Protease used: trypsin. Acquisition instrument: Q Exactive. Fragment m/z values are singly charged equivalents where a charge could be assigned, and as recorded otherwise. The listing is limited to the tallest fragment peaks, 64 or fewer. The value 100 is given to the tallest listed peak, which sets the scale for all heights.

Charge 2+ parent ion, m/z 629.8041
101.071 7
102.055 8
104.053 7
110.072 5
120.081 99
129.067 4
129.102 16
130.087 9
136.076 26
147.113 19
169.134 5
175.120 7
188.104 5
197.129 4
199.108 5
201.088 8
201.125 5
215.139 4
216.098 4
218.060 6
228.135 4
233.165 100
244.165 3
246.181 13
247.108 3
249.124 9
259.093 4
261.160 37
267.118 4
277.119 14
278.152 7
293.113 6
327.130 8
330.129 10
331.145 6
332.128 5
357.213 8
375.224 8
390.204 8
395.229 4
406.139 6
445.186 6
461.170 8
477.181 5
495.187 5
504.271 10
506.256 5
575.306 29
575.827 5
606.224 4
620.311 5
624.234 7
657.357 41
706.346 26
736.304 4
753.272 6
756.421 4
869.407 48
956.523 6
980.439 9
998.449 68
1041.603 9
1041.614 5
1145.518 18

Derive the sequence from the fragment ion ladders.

For precursor m/z 629.8041 and charge 2+: neutral mass 1257.594 Da.

We read the y series from the C-terminus, starting from water plus a proton (19.018):
y1 147.113: +128.095 = K
y2 246.181: +99.068 = V
y3 375.224: +129.043 = E
y4 504.271: +129.047 = E
y5 575.306: +71.035 = A
y6 706.346: +131.040 = M
y7 869.407: +163.061 = Y
y8 998.449: +129.042 = E
y9 1145.518: +147.069 = F
Subtract the last y ion from the whole peptide (MH+): 113.08 = L/I

We read the b series from the N-terminus, starting from a proton (1.007):
b2 261.160: +260.153 = a gap that may be F + L/I (this step gives no order)
b3 390.204: +129.044 = E

The matched sequence, LFEYMAEEVK, has a theoretical mass of 1257.595 Da. Caveat: nothing in these steps tells L from I.

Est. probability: 99%
Ion assignments: 102.055 [Imm-E] | 104.053 [Imm-M] | 120.081 [Imm-F] | 129.102 [y1-18] | 130.087 [y1-17] | 136.076 [Imm-Y] | 147.113 [y1] | 201.088 [internal-AE] | 233.165 [a2] | 246.181 [y2] | 249.124 [internal-FE-28] | 259.093 [internal-EE] | 261.160 [b2] | 277.119 [internal-FE] | 293.113 [internal-EY] | 330.129 [internal-AEE] | 332.128 [internal-MAE] | 357.213 [y3-18] | 375.224 [y3] | 390.204 [b3] | 461.170 [internal-MAEE] | 495.187 [internal-EYMA] | 504.271 [y4] | 575.306 [y5] | 706.346 [y6] | 869.407 [y7] | 980.439 [y8-18] | 998.449 [y8] | 1145.518 [y9]